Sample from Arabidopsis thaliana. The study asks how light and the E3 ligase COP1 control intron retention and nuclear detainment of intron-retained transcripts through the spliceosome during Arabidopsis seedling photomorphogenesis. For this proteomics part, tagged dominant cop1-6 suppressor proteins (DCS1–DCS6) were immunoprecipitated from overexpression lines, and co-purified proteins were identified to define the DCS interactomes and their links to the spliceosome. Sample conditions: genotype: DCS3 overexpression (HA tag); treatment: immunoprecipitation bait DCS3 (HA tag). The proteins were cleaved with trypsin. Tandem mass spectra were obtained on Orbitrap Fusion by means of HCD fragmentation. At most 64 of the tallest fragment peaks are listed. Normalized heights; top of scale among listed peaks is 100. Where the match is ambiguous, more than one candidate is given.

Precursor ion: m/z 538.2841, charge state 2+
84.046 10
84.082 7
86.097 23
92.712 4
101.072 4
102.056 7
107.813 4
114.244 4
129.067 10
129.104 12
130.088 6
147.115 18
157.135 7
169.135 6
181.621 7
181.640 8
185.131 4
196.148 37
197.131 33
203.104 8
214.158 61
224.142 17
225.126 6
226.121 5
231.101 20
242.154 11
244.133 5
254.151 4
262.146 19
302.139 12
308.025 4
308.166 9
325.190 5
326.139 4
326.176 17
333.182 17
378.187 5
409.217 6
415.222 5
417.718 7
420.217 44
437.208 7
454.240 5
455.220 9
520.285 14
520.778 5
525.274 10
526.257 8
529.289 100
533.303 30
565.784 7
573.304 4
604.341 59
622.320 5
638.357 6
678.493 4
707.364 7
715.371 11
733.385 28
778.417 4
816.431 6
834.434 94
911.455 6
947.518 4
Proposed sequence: QITEALSADK
Match probability: 0.99
Other possibilities: none
Precursor mass error: -1.9 ppm
Intensity explained: 77%
Bond coverage: 9 of 9
Observed mass: 1074.554 Da
Residues whose order the peaks leave open: none
Identified fragments:
ion	m/z
immonium E-H2O	84.046
immonium K-NH3	84.082
immonium L/I	86.097
a1	101.072
immonium E	102.056
y1-H2O	129.104
y1-NH3	130.088
y1	147.115
int AL-CO	157.135
int AL	185.131
int TE-CO	203.104
a2	214.158
b2-H2O	224.142
b2-NH3	225.126
int TE	231.101
b2	242.154
y2-H2O	244.133
y2	262.146
int TEA	302.139
b3-H2O	325.190
b3-NH3	326.176
y3	333.182
y8++	417.718
y4	420.217
b4-H2O	454.240
b4-NH3	455.220
b5-H2O	525.274
b5-NH3	526.257
parent-H2O++	529.289
y5	533.303
y6	604.341
b6-H2O	638.357
y7-H2O	715.371
y7	733.385
y8-H2O	816.431
y8	834.434
b9-H2O	911.455
y9	947.518